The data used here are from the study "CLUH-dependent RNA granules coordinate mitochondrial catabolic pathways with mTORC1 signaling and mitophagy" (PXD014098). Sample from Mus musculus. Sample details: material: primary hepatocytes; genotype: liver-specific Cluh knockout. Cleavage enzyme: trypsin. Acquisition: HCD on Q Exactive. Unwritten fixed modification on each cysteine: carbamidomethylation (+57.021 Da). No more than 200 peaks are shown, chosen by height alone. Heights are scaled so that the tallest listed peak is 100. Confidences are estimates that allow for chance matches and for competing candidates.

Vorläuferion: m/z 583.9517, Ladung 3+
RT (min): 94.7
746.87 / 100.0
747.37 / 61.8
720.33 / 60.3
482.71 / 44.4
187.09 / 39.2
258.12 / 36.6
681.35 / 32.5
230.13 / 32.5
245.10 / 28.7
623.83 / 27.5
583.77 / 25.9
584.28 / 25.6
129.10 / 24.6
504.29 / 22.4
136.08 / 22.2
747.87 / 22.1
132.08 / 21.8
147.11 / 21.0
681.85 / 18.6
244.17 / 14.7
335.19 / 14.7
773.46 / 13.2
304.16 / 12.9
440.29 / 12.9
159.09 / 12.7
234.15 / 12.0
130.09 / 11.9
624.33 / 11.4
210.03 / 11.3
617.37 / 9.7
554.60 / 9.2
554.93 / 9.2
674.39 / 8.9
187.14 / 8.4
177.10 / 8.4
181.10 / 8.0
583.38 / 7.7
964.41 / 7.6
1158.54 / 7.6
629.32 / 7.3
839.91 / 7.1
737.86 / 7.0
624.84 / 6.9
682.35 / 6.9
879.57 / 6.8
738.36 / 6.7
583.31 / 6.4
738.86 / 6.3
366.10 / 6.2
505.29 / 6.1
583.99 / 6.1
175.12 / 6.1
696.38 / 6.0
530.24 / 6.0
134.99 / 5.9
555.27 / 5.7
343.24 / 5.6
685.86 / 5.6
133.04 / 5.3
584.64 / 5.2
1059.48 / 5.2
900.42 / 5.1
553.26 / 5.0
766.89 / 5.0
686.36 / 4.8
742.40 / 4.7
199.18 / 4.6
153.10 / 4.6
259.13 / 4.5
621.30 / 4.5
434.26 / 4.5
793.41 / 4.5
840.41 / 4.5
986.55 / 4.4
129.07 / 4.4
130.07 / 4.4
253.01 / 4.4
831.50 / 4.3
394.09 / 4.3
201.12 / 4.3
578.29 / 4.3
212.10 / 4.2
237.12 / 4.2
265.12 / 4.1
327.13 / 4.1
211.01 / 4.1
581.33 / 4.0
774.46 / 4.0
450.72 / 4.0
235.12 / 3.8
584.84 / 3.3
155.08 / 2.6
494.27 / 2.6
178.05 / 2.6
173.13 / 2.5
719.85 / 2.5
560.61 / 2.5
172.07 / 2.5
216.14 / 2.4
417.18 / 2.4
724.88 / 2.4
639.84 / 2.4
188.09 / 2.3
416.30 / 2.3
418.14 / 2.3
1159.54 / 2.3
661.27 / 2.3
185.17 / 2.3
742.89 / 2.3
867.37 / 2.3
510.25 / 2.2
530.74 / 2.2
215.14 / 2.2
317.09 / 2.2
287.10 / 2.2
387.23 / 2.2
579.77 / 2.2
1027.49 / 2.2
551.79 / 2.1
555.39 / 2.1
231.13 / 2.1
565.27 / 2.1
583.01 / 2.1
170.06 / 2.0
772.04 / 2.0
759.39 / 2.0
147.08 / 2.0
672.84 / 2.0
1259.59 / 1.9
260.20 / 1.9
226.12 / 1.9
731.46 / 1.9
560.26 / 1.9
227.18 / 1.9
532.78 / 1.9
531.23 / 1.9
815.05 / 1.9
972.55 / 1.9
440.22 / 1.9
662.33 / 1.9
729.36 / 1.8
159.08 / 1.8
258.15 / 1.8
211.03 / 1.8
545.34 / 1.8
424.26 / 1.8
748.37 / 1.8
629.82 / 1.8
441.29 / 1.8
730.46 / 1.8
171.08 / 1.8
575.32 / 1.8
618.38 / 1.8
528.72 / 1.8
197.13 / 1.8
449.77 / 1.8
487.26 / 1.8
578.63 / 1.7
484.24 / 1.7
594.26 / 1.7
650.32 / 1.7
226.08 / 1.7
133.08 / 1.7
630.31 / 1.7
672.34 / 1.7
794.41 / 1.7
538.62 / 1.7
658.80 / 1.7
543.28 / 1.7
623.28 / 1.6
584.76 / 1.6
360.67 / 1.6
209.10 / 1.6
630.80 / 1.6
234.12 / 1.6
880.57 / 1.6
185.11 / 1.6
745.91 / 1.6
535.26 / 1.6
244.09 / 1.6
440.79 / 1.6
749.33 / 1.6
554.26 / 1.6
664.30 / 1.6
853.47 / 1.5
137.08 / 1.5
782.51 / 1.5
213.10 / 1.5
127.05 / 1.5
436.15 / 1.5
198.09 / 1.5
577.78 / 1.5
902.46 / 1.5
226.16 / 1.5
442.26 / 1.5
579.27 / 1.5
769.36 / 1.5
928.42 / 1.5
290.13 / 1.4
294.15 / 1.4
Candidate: AWMDGSHRDIFVTSK
ID confidence: 0.99
Runners-up: none
Elemental formula: C77H116N22O23S; Monoisotopic mass: 1748.8304 Da; Error: +1.6 ppm; Intensity explained: 37%; Bond coverage: 10 of 14; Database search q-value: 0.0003; From protein: Prolow-density lipoprotein receptor-related protein 1 (Lrp1, Q91ZX7); Location: 683-697; Organism: Mus musculus
Peak labels: 147.11 y1 +K, 234.15 y2 +S, 335.19 y3 +T, 434.26 y4 +V, 581.33 y5 +F, 623.83 y11++, 681.35 y12++ +D, 746.87 y13++ +M, 839.91 y14++ +W, 258.12 b2 +AW, 528.72 b9++, 658.80 b11++ +IF, 129.10 y1-H2O, 130.09 y1-NH3, 216.14 y2-H2O, 672.34 y12-H2O++, 672.84 y12-NH3++, 737.86 y13-H2O++, 230.13 a2, 231.13 a2 isotope, 259.13 b2 isotope, 624.33 y11++ isotope, 624.84 y11++ 2nd isotope, 681.85 y12++ isotope, 682.35 y12++ 2nd isotope, 738.36 y13-H2O++ isotope, 738.86 y13-H2O++ 2nd isotope, 747.37 y13++ isotope, 747.87 y13++ 2nd isotope, 748.37 y13++ 3rd isotope, 840.41 y14++ isotope